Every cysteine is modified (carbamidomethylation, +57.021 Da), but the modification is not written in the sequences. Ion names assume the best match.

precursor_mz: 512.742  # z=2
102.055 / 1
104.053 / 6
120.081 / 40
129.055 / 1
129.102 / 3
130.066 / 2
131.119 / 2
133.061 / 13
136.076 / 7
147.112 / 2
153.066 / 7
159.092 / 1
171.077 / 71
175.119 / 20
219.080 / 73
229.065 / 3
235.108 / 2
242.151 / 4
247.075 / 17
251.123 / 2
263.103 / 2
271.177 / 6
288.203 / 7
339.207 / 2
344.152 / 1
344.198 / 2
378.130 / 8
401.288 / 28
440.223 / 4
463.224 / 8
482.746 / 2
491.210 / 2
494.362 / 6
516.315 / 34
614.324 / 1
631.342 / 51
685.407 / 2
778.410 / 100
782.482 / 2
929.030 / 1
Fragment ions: [(104.053, "M immonium"), (120.081, "F immonium"), (175.119, "y1"), (219.080, "a2"), (229.065, "b2-H2O"), (235.108, "FD-CO internal"), (247.075, "b2"), (263.103, "FD internal"), (271.177, "y2-NH3"), (288.203, "y2"), (378.130, "FDD internal"), (401.288, "y3"), (516.315, "y4"), (631.342, "y5"), (778.410, "y6")]
Top hit: DMFDDILR
Reliability: high
Mods: none
Elemental formula: C44H69N11O15S
Calculated monoisotopic mass: 1023.4695 Da
Matched intensity: 73%
Bond coverage: 6 of 7
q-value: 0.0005
Source protein: AP-1 complex subunit gamma (Tb04.5E12.910, Q580A4)
Position in protein: 136-143
Organism: Trypanosoma brucei

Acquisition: Species: Trypanosoma brucei. Experimental condition: material: cells; time: bloodstream form. Cleavage enzyme: trypsin. MS instrument: Q Exactive. Where isotope peaks gave a fragment's charge, it was converted to its singly charged m/z.